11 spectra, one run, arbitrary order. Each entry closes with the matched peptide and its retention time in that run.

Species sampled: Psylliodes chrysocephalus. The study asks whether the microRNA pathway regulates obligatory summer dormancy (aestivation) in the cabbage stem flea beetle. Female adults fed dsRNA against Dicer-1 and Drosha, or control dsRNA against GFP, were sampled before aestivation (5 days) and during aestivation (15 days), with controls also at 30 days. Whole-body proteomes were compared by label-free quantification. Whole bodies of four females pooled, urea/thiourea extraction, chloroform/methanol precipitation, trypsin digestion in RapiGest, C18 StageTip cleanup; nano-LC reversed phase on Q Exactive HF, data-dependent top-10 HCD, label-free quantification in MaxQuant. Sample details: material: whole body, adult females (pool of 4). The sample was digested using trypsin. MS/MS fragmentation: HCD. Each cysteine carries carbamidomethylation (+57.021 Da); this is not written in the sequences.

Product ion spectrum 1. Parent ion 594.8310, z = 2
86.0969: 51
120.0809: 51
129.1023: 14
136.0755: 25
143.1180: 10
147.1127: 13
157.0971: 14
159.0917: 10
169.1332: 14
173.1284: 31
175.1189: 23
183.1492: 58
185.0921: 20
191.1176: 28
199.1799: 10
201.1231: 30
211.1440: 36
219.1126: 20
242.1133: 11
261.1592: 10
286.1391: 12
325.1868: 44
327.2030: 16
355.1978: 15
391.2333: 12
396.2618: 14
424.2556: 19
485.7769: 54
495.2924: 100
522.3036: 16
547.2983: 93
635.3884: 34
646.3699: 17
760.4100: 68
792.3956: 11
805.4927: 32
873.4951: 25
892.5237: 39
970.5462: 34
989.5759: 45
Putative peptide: FAPLNVPFQR (99%)
Assigned peaks:
| m/z | ion |
|---|---|
| 86.10 | imm. L/I |
| 120.08 | imm. F |
| 175.12 | y1 |
| 191.12 | a2 |
| 219.11 | b2 |
| 325.19 | int. PLN |
| 327.20 | int. LNV |
| 424.26 | int. PLNV |
| 485.78 | y8++ |
| 547.30 | y4 |
| 646.37 | y5 |
| 760.41 | y6 |
| 873.50 | y7 |
| 970.55 | y8 |
Probable co-eluting peptide: VTPSGIITFVR, charge 2, m/z 595.35; its peaks: b2 201.12, y4 522.30, y5 635.39, y7 805.49, y8 892.52, y9 989.58
tR = 50.8 min

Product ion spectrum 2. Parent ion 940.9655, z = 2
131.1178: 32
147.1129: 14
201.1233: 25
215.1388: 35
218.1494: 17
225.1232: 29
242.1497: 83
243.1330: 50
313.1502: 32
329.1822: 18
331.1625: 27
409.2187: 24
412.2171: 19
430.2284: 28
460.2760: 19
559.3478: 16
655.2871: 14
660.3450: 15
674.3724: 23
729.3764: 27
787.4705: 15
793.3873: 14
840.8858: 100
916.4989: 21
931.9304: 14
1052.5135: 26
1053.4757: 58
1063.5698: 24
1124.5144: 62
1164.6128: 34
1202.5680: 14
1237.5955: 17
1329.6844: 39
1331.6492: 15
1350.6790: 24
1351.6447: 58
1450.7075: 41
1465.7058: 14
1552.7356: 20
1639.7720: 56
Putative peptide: LQSSDGETFEIDVEIAK (90%)
Assigned peaks:
| m/z | ion |
|---|---|
| 147.11 | y1 |
| 201.12 | y2-NH3 |
| 218.15 | y2 |
| 225.12 | b2-NH3 |
| 242.15 | b2 |
| 329.18 | b3 |
| 460.28 | y4 |
| 559.35 | y5 |
| 674.37 | y6 |
| 916.50 | y8 |
| 1063.57 | y9 |
| 1164.61 | y10 |
| 1350.68 | y12 |
| 1465.71 | y13 |
| 1552.74 | y14 |
| 1639.77 | y15 |
tR = 58.0 min

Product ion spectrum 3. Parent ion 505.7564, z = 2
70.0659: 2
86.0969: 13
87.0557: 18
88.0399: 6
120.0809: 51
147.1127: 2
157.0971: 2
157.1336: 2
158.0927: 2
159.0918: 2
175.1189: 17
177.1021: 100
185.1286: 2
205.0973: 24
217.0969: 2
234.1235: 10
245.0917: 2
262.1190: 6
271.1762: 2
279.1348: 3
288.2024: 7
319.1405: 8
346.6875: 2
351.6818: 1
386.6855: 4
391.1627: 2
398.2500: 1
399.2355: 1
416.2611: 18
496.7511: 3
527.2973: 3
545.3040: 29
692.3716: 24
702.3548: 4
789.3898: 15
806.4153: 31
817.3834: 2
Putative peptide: GFNFEQIR (99%)
Assigned peaks:
| m/z | ion |
|---|---|
| 86.10 | imm. L/I |
| 87.06 | imm. N |
| 120.08 | imm. F |
| 158.09 | y1-NH3 |
| 175.12 | y1 |
| 177.10 | a2 |
| 205.10 | b2 |
| 234.12 | int. FN-CO |
| 262.12 | int. FN |
| 271.18 | y2-NH3 |
| 288.20 | y2 |
| 319.14 | b3 |
| 346.69 | y5++ |
| 391.16 | int. NFE |
| 398.25 | y3-H2O |
| 399.24 | y3-NH3 |
| 416.26 | y3 |
| 496.75 | parent-H2O++ |
| 527.30 | y4-H2O |
| 545.30 | y4 |
| 692.37 | y5 |
| 789.39 | y6-NH3 |
| 806.42 | y6 |
tR = 37.1 min

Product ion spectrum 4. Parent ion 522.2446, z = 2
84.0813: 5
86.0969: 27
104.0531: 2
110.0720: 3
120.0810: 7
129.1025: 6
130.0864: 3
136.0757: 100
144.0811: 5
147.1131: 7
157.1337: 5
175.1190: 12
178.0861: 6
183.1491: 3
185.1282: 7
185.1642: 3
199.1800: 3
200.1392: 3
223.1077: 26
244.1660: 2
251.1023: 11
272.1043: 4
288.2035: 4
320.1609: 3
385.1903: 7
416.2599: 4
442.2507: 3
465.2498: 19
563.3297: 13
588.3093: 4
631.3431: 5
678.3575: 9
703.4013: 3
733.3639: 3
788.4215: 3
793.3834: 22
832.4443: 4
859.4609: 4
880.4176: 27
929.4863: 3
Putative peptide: YSDDFQIR (99%)
Assigned peaks:
| m/z | ion |
|---|---|
| 86.10 | imm. L/I |
| 120.08 | imm. F |
| 136.08 | imm. Y |
| 175.12 | y1 |
| 223.11 | a2 |
| 251.10 | b2 |
| 288.20 | y2 |
| 416.26 | y3 |
| 563.33 | y4 |
| 678.36 | y5 |
| 793.38 | y6 |
| 880.42 | y7 |
tR = 29.0 min

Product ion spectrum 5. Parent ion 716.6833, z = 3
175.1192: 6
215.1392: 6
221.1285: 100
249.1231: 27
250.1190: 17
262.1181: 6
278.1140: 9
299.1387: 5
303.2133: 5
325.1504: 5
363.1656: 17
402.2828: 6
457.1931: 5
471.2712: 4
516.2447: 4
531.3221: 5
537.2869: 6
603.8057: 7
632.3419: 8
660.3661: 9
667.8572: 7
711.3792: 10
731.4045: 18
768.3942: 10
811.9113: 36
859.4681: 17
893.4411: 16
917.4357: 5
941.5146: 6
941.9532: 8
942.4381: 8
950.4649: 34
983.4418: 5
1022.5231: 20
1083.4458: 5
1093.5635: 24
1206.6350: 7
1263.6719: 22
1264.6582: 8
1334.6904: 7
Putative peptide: TFNYSNSAGLAYQAEEVRK (99%)
Assigned peaks:
| m/z | ion |
|---|---|
| 221.13 | a2 |
| 249.12 | b2 |
| 250.12 | int. NY-CO |
| 262.12 | int. FN |
| 278.11 | int. NY |
| 303.21 | y2 |
| 363.17 | b3 |
| 402.28 | y3 |
| 531.32 | y4 |
| 632.34 | y11++ |
| 660.37 | y5 |
| 667.86 | y12++ |
| 711.38 | y13++ |
| 731.40 | y6 |
| 768.39 | y14++ |
| 811.91 | y15++ |
| 859.47 | y7 |
| 893.44 | y16++ |
| 941.95 | y17-NH3++ |
| 950.46 | y17++ |
| 1022.52 | y8 |
| 1093.56 | y9 |
| 1206.64 | y10 |
| 1263.67 | y11 |
| 1334.69 | y12 |
tR = 34.9 min

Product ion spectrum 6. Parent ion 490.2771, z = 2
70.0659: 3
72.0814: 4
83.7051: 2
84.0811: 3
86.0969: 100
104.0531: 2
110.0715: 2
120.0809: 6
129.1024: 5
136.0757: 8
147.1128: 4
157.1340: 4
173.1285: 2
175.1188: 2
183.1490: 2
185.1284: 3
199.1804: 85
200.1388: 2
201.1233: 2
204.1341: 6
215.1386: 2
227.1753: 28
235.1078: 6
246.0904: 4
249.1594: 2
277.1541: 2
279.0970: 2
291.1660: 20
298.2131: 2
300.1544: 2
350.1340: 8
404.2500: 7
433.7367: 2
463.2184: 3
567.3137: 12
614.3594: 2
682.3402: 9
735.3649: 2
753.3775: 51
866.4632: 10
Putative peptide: LLADYLSGK (99%)
Assigned peaks:
| m/z | ion |
|---|---|
| 84.08 | imm. K-NH3 |
| 86.10 | imm. L/I |
| 129.10 | y1-H2O |
| 136.08 | imm. Y |
| 147.11 | y1 |
| 157.13 | int. LA-CO |
| 173.13 | int. LS-CO |
| 185.13 | int. LA |
| 199.18 | a2 |
| 201.12 | int. LS |
| 204.13 | y2 |
| 227.18 | b2 |
| 249.16 | int. YL-CO |
| 277.15 | int. YL |
| 279.10 | int. DY |
| 291.17 | y3 |
| 298.21 | b3 |
| 300.15 | int. LAD |
| 350.13 | int. ADY |
| 404.25 | y4 |
| 433.74 | y8++ |
| 463.22 | int. LADY |
| 567.31 | y5 |
| 682.34 | y6 |
| 735.36 | y7-H2O |
| 753.38 | y7 |
| 866.46 | y8 |
tR = 39.9 min

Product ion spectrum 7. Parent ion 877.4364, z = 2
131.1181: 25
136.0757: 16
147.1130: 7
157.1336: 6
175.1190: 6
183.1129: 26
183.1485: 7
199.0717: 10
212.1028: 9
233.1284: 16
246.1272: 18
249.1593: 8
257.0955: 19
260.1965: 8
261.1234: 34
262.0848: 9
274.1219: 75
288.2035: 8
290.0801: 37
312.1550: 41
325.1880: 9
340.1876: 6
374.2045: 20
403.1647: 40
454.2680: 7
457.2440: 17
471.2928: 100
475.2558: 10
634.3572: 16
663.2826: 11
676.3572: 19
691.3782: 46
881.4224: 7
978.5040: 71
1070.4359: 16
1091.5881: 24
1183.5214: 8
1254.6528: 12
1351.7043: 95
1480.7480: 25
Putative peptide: ICEPYITWGYPNLK (99%)
Assigned peaks:
| m/z | ion |
|---|---|
| 136.08 | imm. Y |
| 147.11 | y1 |
| 212.10 | int. PN |
| 233.13 | int. PY-CO |
| 246.13 | a2 |
| 260.20 | y2 |
| 261.12 | int. PY |
| 262.08 | int. CE-CO |
| 274.12 | b2 |
| 290.08 | int. CE |
| 325.19 | int. PNL |
| 374.20 | int. PYI |
| 403.16 | b3 |
| 454.27 | y4-NH3 |
| 471.29 | y4 |
| 475.26 | int. PYIT |
| 634.36 | y5 |
| 663.28 | b5 |
| 676.36 | y11++ |
| 691.38 | y6 |
| 978.50 | y8 |
| 1091.59 | y9 |
| 1254.65 | y10 |
| 1351.70 | y11 |
| 1480.75 | y12 |
tR = 62.5 min

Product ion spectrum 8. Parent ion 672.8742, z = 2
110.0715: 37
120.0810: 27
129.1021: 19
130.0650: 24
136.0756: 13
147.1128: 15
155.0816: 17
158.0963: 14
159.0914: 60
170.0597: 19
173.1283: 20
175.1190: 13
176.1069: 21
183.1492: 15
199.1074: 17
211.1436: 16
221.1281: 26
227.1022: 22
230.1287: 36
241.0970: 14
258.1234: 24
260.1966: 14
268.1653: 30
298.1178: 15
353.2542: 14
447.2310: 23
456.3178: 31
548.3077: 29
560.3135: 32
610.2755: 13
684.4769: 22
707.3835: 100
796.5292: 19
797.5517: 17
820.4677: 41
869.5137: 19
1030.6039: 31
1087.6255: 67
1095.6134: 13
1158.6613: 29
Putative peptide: WAGPLIFITGNR (99%)
Assigned peaks:
| m/z | ion |
|---|---|
| 120.08 | imm. F |
| 155.08 | int. GP |
| 159.09 | imm. W |
| 175.12 | y1 |
| 183.15 | int. PL-CO |
| 211.14 | int. PL |
| 230.13 | a2 |
| 258.12 | b2 |
| 268.17 | int. GPL |
| 447.23 | y4 |
| 560.31 | y5 |
| 707.38 | y6 |
| 820.47 | y7 |
| 1030.60 | y9 |
| 1087.63 | y10 |
| 1158.66 | y11 |
tR = 70.5 min

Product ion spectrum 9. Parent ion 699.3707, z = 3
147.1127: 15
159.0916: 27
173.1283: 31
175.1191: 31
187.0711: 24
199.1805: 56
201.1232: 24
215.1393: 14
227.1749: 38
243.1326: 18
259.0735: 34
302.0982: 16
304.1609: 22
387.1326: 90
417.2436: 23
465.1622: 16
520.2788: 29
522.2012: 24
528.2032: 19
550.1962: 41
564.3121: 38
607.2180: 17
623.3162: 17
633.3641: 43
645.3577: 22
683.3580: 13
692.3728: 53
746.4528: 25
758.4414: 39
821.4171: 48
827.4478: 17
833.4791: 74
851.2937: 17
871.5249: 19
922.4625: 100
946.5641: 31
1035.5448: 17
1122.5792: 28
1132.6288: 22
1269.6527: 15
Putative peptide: LLASLEEAFSITEQFLER (99%)
Assigned peaks:
| m/z | ion |
|---|---|
| 175.12 | y1 |
| 199.18 | a2 |
| 227.17 | b2 |
| 304.16 | y2 |
| 417.24 | y3 |
| 564.31 | y4 |
| 692.37 | y5 |
| 821.42 | y6 |
| 827.45 | b8 |
| 922.46 | y7 |
| 1035.54 | y8 |
| 1122.58 | y9 |
| 1269.65 | y10 |
tR = 91.7 min

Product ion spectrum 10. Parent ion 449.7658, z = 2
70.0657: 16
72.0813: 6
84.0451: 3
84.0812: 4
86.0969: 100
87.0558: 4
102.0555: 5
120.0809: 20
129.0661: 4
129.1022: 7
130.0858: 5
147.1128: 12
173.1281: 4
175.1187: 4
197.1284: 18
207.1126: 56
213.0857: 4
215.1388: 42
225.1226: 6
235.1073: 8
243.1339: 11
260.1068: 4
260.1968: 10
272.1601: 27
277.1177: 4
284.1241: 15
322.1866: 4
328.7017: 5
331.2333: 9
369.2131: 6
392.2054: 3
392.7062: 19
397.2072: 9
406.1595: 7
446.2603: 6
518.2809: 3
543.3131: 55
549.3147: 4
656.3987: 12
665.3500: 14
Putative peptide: EILPDALK (99%)
Assigned peaks:
| m/z | ion |
|---|---|
| 70.07 | imm. P |
| 84.05 | imm. E-H2O |
| 84.08 | imm. K-NH3 |
| 86.10 | imm. L/I |
| 102.06 | a1 |
| 129.10 | y1-H2O |
| 130.09 | y1-NH3 |
| 147.11 | y1 |
| 213.09 | int. PD |
| 215.14 | a2 |
| 225.12 | b2-H2O |
| 243.13 | b2 |
| 260.20 | y2 |
| 272.16 | y5++ |
| 284.12 | int. PDA |
| 328.70 | y6++ |
| 331.23 | y3 |
| 397.21 | int. LPDA |
| 446.26 | y4 |
| 543.31 | y5 |
| 656.40 | y6 |
tR = 37.7 min

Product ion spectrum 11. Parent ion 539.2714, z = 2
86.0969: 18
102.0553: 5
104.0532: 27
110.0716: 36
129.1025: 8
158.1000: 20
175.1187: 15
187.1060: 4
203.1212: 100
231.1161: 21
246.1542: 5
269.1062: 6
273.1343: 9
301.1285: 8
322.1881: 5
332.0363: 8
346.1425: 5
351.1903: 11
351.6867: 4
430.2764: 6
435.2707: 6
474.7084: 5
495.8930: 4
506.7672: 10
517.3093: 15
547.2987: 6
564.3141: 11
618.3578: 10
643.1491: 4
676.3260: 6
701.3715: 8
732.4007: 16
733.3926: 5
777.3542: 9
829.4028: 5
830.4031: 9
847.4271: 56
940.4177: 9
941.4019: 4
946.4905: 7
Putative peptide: MVDNTSAIAR (99%)
Assigned peaks:
| m/z | ion |
|---|---|
| 86.10 | imm. L/I |
| 104.05 | imm. M |
| 175.12 | y1 |
| 203.12 | a2 |
| 231.12 | b2 |
| 246.15 | y2 |
| 346.14 | b3 |
| 430.28 | y4 |
| 517.31 | y5 |
| 618.36 | y6 |
| 732.40 | y7 |
| 830.40 | y8-NH3 |
| 847.43 | y8 |
| 946.49 | y9 |
tR = 18.6 min